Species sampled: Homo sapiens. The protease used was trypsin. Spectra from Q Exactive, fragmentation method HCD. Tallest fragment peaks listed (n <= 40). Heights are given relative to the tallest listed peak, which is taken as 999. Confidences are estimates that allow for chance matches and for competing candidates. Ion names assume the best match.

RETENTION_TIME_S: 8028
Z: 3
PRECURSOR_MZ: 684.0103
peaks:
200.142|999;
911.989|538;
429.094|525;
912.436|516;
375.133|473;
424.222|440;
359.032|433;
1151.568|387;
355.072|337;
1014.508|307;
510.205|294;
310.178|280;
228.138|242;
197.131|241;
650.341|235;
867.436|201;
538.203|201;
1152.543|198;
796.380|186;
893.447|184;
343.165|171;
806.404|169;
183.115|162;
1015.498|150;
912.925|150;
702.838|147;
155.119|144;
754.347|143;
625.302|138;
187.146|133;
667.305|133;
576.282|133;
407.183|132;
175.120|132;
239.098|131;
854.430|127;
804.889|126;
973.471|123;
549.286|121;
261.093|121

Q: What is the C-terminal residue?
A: Arginine [R].

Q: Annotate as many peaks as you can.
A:
  175.120 y1
  625.302 y5
  754.347 y6
  867.436 y7
  1014.508 y8
  1151.568 y9
  576.282 y9^2+
  804.889 y13^2+
  854.430 y14^2+
  228.138 b2
  343.165 b3
  796.380 y13-17^2+
  424.222 b4-18
  200.142 a2

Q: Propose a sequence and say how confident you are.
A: {"NIDVQESIHFLESEFSR": "99%"}

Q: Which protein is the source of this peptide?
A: CD109 antigen (CD109, Q6YHK3), residues 1065 to 1081.

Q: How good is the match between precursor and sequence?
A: Expected m/z 684.0007; deviation +14.0 ppm.